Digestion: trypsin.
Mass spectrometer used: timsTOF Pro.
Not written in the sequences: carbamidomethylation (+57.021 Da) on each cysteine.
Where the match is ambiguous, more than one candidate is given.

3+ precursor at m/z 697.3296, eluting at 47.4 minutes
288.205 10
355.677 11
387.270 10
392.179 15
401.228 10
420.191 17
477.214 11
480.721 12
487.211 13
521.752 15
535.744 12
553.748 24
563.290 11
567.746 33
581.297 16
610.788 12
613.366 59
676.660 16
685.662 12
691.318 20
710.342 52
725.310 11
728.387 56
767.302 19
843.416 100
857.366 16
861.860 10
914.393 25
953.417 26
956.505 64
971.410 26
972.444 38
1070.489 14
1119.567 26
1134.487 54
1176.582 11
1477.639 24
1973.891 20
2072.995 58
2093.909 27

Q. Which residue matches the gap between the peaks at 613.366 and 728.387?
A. With a residue mass of 115.027, aspartate (D) matches the gap of 115.021.

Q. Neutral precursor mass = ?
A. Applying (m/z − 1.00728) × 3 yields 2088.967 Da.

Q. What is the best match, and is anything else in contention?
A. LHTSAAEM[Oxidation]GGYLDDPEVIR (98%)

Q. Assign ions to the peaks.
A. y2 (288.205), y3 (387.270), y5 (613.366), y6 (728.387), y7 (843.416), y8 (956.505), y9 (1119.567), y10 (1176.582), b6 (581.297), b7 (710.342), b7++ (355.677), b8 (857.366), b9 (914.393), b10 (971.410), b11 (1134.487), b11++ (567.746), b14 (1477.639), b6-H2O (563.290), b8-H2O++ (420.191), b10-H2O (953.417), b10-H2O++ (477.214), b11-CH4SO (1070.489), p-H2O+++ (691.318), int. YLD (392.179)

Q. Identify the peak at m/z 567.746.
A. The signal at m/z 567.746 corresponds to b11++, namely the first 11 residues (LHTSAAEMGGY), charge 2+.